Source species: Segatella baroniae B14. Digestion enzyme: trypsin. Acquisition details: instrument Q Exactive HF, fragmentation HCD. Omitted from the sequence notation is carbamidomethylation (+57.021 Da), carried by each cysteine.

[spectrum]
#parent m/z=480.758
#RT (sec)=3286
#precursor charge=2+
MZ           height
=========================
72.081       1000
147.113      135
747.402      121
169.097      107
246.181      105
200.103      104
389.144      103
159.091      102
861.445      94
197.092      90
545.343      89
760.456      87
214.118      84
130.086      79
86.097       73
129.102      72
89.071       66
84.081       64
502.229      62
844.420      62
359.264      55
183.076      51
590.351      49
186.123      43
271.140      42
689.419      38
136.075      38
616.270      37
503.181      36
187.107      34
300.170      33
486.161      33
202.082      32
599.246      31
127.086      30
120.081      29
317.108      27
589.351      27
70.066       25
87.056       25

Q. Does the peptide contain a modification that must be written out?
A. No modification to report.

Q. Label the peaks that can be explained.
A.
imm V 72.081
imm K-NH3 84.081
imm L/I 86.097
imm N 87.056
y1-H2O 129.102
y1-NH3 130.086
y1 147.113
imm W 159.091
a2 186.123
b2-NH3 197.092
int(NS) 202.082
b2 214.118
y2 246.181
int(WL) 300.170
int(NSD) 317.108
y3 359.264
int(SDW) 389.144
int(SDWL) 502.229
y4 545.343
y6 747.402
y7-NH3 844.420
y7 861.445

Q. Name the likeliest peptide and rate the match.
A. VNSDWLVK
Assignment confidence: 99%
Other contenders: none in contention

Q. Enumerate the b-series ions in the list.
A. b2.